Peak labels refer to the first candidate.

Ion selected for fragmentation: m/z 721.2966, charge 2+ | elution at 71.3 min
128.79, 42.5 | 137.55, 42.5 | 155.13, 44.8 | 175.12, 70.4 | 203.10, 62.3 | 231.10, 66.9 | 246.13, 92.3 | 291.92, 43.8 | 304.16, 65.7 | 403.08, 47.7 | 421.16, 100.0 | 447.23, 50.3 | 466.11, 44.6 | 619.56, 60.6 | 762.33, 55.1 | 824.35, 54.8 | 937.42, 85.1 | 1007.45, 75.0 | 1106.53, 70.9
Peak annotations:
- 175.12: y1 +R
- 304.16: y2 +E
- 824.35: y6
- 937.42: y7 +L
- 231.10: b2 +TE
- 203.10: a2
- 421.16: int(C[Carbamidomethyl]LM[Oxidation])
Candidates:
- TENC[Carbamidomethyl]LM[Oxidation]NC[Carbamidomethyl]VER, probability 99%
Precursor mass error: -0.6 ppm
Matched intensity: 43%
Bonds covered: 5 of 10
Protein match: Mitochondrial import inner membrane translocase subunit (TRIADDRAFT_24994, B3RXF1)
Measured neutral mass: 1440.579 Da
Order not shown by the fragments: T1-E2, N3-C4, M6-V9

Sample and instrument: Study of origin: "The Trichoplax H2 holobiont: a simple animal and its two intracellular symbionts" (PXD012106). Derived from Trichoplax sp. H2. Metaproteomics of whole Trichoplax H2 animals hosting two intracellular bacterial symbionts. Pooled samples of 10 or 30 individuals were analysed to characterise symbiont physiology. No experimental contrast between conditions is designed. Experimental condition: material: whole animals. Enzymatic digestion was performed using trypsin. These are HCD spectra acquired on Q Exactive.